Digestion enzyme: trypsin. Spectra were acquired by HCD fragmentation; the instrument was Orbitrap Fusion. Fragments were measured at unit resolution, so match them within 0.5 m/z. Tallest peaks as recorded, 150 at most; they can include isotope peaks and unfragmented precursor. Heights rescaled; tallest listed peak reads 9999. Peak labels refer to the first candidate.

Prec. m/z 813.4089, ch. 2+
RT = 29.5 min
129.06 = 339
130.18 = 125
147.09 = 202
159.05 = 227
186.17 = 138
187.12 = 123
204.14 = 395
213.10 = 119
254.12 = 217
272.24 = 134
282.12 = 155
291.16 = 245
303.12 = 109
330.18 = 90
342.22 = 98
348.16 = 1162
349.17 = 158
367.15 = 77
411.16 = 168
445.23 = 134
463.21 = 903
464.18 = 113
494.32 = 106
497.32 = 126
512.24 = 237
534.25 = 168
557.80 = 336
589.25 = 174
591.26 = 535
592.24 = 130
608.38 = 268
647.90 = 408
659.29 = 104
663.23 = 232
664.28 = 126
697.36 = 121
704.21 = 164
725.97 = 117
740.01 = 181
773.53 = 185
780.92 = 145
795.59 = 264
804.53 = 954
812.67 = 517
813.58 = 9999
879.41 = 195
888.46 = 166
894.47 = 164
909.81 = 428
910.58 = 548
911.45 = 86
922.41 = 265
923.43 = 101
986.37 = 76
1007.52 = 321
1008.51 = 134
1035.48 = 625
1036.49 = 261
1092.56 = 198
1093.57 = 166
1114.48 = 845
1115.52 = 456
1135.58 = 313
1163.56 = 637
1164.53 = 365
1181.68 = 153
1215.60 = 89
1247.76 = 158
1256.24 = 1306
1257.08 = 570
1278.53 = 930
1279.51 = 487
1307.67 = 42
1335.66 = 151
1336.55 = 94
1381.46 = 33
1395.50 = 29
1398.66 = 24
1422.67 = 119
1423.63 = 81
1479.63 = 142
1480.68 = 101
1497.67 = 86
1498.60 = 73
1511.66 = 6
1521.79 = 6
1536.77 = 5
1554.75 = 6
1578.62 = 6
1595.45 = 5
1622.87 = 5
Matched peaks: 129.06 y1-H2O, 147.09 y1, 186.17 y2-H2O, 204.14 y2, 291.16 y3, 330.18 y4-H2O, 348.16 y4, 445.23 y5-H2O, 463.21 y5, 464.18 y5 M+1, 534.25 y6, 589.25 b6, 591.26 y7, 592.24 y7 M+1, 659.29 b14-H2O^2+, 704.21 y8, 740.01 y16^2+, 804.53 precursor-H2O^2+, 894.47 a9, 922.41 b9, 923.43 b9 M+1, 1007.52 a10, 1035.48 b10, 1036.49 b10 M+1, 1092.56 b11, 1093.57 b11 M+1, 1135.58 a12, 1163.56 b12, 1164.53 b12 M+1, 1278.53 b13, 1279.51 b13 M+1, 1335.66 b14, 1336.55 b14 M+1, 1422.67 b15, 1423.63 b15 M+1, 1479.63 b16, 1480.68 b16 M+1
Putative IDs: {"FGGGNRYGLIGAN(deam)GSGK": 0.99}
PTMs: deamidation on N13
Precursor error: +4.6 ppm
Explained intensity: 36%
Residues the ladder does not order: G2-R6, Y7-L9